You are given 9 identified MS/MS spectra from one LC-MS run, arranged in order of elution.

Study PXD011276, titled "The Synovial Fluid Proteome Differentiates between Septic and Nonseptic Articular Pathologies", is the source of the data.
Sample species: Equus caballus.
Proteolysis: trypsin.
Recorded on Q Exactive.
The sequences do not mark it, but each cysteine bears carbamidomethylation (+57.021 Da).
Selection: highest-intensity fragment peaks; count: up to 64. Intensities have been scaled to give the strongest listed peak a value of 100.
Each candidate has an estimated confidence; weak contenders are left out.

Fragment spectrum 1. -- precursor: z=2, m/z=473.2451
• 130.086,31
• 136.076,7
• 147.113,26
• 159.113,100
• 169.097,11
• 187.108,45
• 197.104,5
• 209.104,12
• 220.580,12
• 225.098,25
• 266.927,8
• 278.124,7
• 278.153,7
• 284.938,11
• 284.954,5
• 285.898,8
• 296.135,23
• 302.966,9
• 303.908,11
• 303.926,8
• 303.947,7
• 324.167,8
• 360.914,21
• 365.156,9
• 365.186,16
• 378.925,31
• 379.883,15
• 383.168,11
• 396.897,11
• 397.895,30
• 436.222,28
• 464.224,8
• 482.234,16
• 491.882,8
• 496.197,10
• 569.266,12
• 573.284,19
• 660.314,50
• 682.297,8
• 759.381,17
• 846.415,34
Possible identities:
- VSVSHASMK (99%)
Chemical formula: C39H68N12O13S | Bond coverage: 8 of 8
Explained peaks:
130.086  y1-NH3
147.113  y1
159.113  a2
169.097  b2-H2O
187.108  b2
197.104  internal-SH-CO
209.104  internal-HA
225.098  internal-SH
278.124  internal-SHA-H2O
278.153  y2
296.135  internal-SHA
324.167  internal-VSH
365.186  y3
383.168  internal-SHAS
436.222  y4
573.284  y5
660.314  y6
759.381  y7
846.415  y8

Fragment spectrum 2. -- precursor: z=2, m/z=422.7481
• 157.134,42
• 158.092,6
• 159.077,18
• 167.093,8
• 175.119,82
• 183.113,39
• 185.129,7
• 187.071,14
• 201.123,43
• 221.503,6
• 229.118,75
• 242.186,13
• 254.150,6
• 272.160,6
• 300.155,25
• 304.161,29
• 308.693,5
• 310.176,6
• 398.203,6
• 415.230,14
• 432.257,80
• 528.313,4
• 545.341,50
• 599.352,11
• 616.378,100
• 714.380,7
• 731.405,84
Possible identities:
- LDALKER (99%)
Chemical formula: C36H65N11O12 | Bond coverage: 6 of 6
Explained peaks:
157.134  internal-AL-CO
158.092  y1-NH3
159.077  internal-DA-CO
175.119  y1
185.129  internal-AL
187.071  internal-DA
201.123  a2
229.118  b2
242.186  internal-LK
272.160  a3
300.155  b3
304.161  y2
308.693  y5²⁺
415.230  y3-NH3
432.257  y3
528.313  y4-NH3
545.341  y4
599.352  y5-NH3
616.378  y5
714.380  y6-NH3
731.405  y6

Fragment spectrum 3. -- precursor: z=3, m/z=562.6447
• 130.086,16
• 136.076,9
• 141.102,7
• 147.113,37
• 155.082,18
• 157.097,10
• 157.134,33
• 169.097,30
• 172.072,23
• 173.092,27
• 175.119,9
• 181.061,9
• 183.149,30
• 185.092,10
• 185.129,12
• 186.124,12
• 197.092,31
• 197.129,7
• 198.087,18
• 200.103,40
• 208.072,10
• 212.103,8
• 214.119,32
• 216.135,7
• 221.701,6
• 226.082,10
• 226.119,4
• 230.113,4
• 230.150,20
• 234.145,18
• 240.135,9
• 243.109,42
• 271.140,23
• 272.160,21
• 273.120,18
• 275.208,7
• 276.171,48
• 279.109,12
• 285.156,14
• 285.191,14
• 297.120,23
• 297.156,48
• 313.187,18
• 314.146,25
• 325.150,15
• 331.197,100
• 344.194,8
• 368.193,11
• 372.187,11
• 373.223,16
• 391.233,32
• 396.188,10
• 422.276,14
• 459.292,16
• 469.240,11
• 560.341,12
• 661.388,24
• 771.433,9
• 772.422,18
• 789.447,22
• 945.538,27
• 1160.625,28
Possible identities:
- VNGAAISQGVQTTKPSK (99%)
Chemical formula: C71H124N22O25 | Bond coverage: 11 of 16
Explained peaks:
130.086  y1-NH3
147.113  y1
157.097  y3-H2O²⁺
157.134  internal-AI-CO
172.072  internal-NG
185.092  internal-PS
185.129  internal-AI
186.124  a2
197.092  b2-NH3
200.103  internal-GAA
212.103  internal-QT-H2O
214.119  b2
216.135  y2-H2O
230.113  internal-QT
230.150  y4²⁺
234.145  y2
243.109  internal-NGA
271.140  b3
272.160  y5-NH3²⁺
273.120  internal-SQG
285.156  internal-QGV
313.187  y3-H2O
314.146  internal-NGAA
325.150  b4-NH3
331.197  y3
372.187  internal-SQGV
396.188  b5-NH3
459.292  y4
560.341  y5
661.388  y6
771.433  y7-H2O
772.422  y7-NH3
789.447  y7
945.538  y9
1160.625  y11

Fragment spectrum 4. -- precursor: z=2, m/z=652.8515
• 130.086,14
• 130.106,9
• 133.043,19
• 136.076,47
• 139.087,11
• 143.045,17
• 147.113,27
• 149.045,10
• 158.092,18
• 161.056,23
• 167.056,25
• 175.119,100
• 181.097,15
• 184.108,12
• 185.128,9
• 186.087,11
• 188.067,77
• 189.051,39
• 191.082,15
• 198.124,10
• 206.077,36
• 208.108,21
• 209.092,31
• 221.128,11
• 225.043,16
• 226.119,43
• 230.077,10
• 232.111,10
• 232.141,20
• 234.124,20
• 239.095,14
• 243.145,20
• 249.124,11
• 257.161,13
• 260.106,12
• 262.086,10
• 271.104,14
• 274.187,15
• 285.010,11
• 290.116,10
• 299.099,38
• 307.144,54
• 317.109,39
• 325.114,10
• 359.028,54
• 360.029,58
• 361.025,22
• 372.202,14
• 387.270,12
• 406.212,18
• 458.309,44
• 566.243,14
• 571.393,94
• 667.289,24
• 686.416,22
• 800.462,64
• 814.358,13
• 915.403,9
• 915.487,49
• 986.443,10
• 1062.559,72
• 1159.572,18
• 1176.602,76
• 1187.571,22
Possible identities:
- KNFDNDIALVR (99%)
Chemical formula: C57H93N17O18 | Bond coverage: 10 of 10
Explained peaks:
158.092  y1-NH3
175.119  y1
226.119  b2-NH3
243.145  b2
257.161  y2-NH3
274.187  y2
372.202  b3-H2O
387.270  y3
458.309  y4
571.393  y5
686.416  y6
800.462  y7
915.487  y8
1062.559  y9
1159.572  y10-NH3
1176.602  y10

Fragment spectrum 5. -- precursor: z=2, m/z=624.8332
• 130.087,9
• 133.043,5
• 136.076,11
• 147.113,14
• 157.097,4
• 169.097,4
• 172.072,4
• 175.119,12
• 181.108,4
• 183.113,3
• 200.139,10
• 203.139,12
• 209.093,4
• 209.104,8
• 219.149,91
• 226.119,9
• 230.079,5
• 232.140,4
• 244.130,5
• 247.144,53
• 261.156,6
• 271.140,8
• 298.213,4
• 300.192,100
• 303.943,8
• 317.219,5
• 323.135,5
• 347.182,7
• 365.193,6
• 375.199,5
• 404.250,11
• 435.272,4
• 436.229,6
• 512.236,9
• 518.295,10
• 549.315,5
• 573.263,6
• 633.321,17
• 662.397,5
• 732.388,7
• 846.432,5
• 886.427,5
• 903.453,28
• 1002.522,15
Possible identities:
- VFVGNVDNSGLK (99%)
Chemical formula: C55H89N15O18 | Bond coverage: 9 of 11
Explained peaks:
130.087  y1-NH3
147.113  y1
157.097  internal-VG
172.072  internal-GN
219.149  a2
230.079  internal-DN
247.144  b2
271.140  internal-VGN
300.192  y3-NH3
317.219  y3
404.250  y4
518.295  y5
633.321  y6
732.388  y7
846.432  y8
886.427  y9-NH3
903.453  y9
1002.522  y10
Looks chimeric with: NLHALILVNNK/2 at m/z 624.88, with y2 261.156, b3 365.193, y3 375.199, b4 436.229, b5 549.315, b6 662.397

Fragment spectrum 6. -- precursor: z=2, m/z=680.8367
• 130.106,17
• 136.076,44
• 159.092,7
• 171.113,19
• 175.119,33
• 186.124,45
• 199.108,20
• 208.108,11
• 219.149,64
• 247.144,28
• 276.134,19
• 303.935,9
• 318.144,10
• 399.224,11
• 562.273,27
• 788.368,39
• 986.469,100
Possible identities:
- VFQPTPEGSGWR (90%)
Chemical formula: C62H89N17O18 | Bond coverage: 5 of 11
Explained peaks:
159.092  immonium W
171.113  internal-PT-CO
175.119  y1
199.108  internal-PT
219.149  a2
247.144  b2
276.134  internal-FQ
562.273  y5
788.368  y7
986.469  y9

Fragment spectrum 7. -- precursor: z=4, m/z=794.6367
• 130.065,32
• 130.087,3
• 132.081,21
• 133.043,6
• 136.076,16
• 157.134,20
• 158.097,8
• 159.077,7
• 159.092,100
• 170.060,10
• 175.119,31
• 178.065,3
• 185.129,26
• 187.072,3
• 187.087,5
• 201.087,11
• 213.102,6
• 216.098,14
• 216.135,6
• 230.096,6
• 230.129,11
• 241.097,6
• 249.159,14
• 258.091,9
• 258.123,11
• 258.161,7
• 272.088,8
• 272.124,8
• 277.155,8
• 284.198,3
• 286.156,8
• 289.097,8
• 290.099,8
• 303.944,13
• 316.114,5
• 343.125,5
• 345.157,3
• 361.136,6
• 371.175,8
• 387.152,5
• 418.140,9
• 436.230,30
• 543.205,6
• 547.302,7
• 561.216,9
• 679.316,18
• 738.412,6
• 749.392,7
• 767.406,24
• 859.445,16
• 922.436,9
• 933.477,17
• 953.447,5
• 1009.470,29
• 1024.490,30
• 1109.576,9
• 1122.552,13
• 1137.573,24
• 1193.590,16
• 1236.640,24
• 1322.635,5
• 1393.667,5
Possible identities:
- LAVTTHGSPCLVWASSDAEALSKDQDFNR (99%)
Chemical formula: C136H211N39O47S | Bond coverage: 15 of 28
Explained peaks:
133.043  immonium C(cam)
157.134  a2
159.077  internal-AS
159.092  immonium W
175.119  y1
185.129  b2
187.072  internal-DA
201.087  internal-AE
216.135  internal-SK
230.096  internal-PC-CO
230.129  internal-WA-CO
258.091  internal-PC
258.123  internal-WA
258.161  internal-VW-CO
272.088  internal-SSD-H2O
272.124  internal-AEA
284.198  b3
286.156  internal-VW
290.099  internal-SSD
316.114  internal-DAE
345.157  internal-WAS
361.136  internal-ASSD
371.175  internal-PCL
387.152  internal-DAEA
436.230  y3
679.316  y5
749.392  b8-H2O
767.406  b8
922.436  y7
1009.470  y8
1024.490  b10
1109.576  a11
1122.552  y9
1137.573  b11
1193.590  y10
1236.640  b12
1322.635  y11
1393.667  y12

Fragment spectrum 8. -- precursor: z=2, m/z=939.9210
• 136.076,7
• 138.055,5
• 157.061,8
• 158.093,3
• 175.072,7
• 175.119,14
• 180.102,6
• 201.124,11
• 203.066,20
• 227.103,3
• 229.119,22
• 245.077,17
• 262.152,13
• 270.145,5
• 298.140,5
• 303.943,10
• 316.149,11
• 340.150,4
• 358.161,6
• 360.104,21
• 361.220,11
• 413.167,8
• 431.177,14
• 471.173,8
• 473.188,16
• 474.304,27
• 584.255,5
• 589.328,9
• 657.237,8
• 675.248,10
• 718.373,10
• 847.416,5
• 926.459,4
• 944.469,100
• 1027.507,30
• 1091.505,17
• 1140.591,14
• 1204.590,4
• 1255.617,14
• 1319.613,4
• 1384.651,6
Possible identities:
- SDLDEDIM(+15.99)PEEDIVSR (99%)
Chemical formula: C76H123N19O34S | Bond coverage: 14 of 15
Explained peaks:
158.093  y1-NH3
175.072  a2
175.119  y1
201.124  internal-DL-CO
203.066  b2
227.103  internal-PE
229.119  internal-DL
245.077  internal-DE
262.152  y2
298.140  b3-H2O
316.149  b3
340.150  internal-LDE-H2O
358.161  internal-LDE
360.104  internal-DED
361.220  y3
413.167  b4-H2O
431.177  b4
471.173  internal-PEED
473.188  internal-DLDE
474.304  y4
584.255  internal-PEEDI
589.328  y5
657.237  b6-H2O
675.248  b6
718.373  y6
847.416  y7
926.459  y8-H2O
944.469  y8
1027.507  y9-CH4SO
1091.505  y9
1140.591  y10-CH4SO
1204.590  y10
1255.617  y11-CH4SO
1319.613  y11
1384.651  y12-CH4SO

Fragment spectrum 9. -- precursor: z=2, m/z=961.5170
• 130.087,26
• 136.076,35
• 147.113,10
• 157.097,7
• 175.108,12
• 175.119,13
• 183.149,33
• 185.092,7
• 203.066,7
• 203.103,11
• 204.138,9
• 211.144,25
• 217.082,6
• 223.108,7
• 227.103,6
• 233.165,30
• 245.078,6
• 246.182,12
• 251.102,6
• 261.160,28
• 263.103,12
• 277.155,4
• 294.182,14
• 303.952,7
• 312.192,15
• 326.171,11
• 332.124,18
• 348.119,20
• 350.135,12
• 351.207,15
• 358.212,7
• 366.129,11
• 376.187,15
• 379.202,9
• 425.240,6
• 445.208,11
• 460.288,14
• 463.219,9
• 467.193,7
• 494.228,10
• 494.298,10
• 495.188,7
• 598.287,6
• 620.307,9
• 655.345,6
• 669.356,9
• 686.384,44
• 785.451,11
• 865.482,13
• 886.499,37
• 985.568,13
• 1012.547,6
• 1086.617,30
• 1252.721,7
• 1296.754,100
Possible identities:
- LFDSYPITVTVPEVVSR (99%)
Chemical formula: C89H140N20O27 | Bond coverage: 11 of 16
Explained peaks:
136.076  immonium Y
175.119  y1
183.149  internal-PI-CO
203.066  internal-DS
211.144  internal-PI
223.108  internal-SY-CO
227.103  internal-PE
233.165  a2
251.102  internal-SY
261.160  b2
263.103  internal-FD
294.182  internal-PIT-H2O
312.192  internal-PIT
326.171  internal-VPE
332.124  internal-FDS-H2O
348.119  internal-DSY-H2O
350.135  internal-FDS
366.129  internal-DSY
376.187  b3
425.240  internal-VPEV
445.208  b4-H2O
460.288  y4
463.219  b4
669.356  y6-NH3
686.384  y6
785.451  y7
886.499  y8
985.568  y9
1086.617  y10
1296.754  y12